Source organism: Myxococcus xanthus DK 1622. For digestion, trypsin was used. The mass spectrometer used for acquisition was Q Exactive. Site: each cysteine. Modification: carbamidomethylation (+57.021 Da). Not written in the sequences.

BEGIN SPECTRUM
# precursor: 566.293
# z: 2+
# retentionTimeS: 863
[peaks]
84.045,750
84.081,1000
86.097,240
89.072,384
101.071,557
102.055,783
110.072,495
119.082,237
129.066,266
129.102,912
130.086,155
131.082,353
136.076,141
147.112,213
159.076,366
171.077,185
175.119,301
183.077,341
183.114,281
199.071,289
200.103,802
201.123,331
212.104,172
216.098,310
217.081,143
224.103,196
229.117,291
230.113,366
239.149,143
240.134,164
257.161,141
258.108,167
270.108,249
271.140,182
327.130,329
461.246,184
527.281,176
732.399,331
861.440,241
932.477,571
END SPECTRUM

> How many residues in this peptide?
Residues: 11.

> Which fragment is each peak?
{"y(1)": 175.119, "y(4)": 461.246, "y(7)": 732.399, "y(8)": 861.440, "y(9)": 932.477, "b(2)": 200.103, "b(3)": 271.140, "b(2)-NH3": 183.077, "imm E-H2O": 84.045, "imm L/I": 86.097, "imm Q": 101.071, "imm E": 102.055}

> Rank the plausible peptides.
AQAESALAQSR - 99%